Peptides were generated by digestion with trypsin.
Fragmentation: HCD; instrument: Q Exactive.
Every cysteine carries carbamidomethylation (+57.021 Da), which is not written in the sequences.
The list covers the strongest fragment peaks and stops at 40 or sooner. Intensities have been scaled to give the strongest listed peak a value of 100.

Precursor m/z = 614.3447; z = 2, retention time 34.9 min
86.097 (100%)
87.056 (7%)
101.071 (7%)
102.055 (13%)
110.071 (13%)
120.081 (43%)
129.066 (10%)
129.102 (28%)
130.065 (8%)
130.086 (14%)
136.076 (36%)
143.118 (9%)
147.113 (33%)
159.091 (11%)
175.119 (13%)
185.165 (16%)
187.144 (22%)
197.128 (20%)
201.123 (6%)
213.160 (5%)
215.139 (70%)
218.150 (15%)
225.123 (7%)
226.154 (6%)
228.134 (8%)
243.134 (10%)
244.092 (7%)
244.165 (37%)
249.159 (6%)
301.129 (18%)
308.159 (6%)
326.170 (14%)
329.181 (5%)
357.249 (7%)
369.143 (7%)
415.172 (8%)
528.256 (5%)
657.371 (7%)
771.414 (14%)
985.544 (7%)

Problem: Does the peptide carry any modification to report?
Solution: No modification to report.

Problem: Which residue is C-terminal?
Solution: Lysine, i.e. K.

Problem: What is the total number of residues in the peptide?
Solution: Its length is 10 residues.

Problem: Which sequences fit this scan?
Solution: EITLNWNLPK (probable)

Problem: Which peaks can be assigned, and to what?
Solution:
  86.097 Imm-L/I
  87.056 Imm-N
  102.055 a1
  129.102 y1-H2O
  130.086 y1-NH3
  147.113 y1
  159.091 Imm-W
  215.139 a2
  225.123 b2-H2O
  226.154 y2-H2O
  228.134 int. LN
  243.134 b2
  244.165 y2
  301.129 int. NW
  326.170 b3-H2O
  329.181 int. TLN
  357.249 y3
  415.172 int. NWN
  528.256 int. LNWN
  657.371 y5
  771.414 y6
  985.544 y8